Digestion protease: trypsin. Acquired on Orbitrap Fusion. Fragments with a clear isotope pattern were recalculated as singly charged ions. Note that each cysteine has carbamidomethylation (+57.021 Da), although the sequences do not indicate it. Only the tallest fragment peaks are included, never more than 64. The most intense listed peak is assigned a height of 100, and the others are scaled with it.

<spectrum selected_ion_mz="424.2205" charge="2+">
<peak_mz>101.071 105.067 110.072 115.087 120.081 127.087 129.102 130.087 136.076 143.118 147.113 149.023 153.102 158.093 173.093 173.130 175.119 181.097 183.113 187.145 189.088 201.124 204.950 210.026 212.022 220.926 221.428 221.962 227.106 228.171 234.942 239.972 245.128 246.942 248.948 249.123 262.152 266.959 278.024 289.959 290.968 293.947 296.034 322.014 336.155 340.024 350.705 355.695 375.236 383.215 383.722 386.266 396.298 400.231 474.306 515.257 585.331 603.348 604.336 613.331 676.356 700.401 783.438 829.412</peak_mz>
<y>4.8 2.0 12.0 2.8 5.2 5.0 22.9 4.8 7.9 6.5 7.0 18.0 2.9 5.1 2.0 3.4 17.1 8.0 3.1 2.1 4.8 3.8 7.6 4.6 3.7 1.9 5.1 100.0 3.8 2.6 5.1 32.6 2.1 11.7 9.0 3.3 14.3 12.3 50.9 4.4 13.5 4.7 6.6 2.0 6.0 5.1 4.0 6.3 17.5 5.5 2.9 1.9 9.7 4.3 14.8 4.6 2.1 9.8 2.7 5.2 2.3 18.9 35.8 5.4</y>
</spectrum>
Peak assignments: 158.09 = y1-NH3, 175.12 = y1, 181.10 = b2-CH4SO, 245.13 = y2-NH3, 262.15 = y2, 350.71 = y6++, 375.24 = y3, 474.31 = y4, 603.35 = y5, 700.40 = y6
Best hit: M[Oxidation]PEVLSR
Probability: 99%
Formula: C35H62N10O12S
Calculated monoisotopic mass: 846.4269 Da
Error: -0.6 ppm
Matched intensity: 18%
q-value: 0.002
Order not fixed by the main ion series: none